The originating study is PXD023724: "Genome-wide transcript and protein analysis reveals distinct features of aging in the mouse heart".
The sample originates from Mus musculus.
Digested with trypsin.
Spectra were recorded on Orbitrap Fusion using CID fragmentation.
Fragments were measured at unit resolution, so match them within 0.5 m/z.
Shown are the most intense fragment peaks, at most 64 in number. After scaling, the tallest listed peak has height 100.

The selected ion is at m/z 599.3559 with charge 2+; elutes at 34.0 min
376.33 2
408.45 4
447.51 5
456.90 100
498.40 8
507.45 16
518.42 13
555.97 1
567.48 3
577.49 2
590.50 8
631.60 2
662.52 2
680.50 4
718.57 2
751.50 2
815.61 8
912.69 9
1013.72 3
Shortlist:
1) SPTPPSIAAK(tmt) (very strong, 99%)
Modifications: a TMT 6/10/11-plex tag on K10; Chemical formula: C51[13C]4H93N12[15N]O16; Theoretical neutral mass: 1196.6968 Da; Explained intensity: 98%; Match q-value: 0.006; Protein: Titin (Ttn, A2ASS6); Residues: 264-273; Taxon: Mus musculus; Residues whose order the peaks leave open: S1-P2
Assignments: y1 = 376.33, y2 = 447.51, y3 = 518.42, y4 = 631.60, y5 = 718.57, y6 = 815.61, y6^2 = 408.45, y7 = 912.69, y7^2 = 456.90, y8 = 1013.72, y8^2 = 507.45, b6 = 567.48, b7 = 680.50, b8 = 751.50, y8-H2O^2 = 498.40, b7-H2O = 662.52, precursor-H2O^2 = 590.50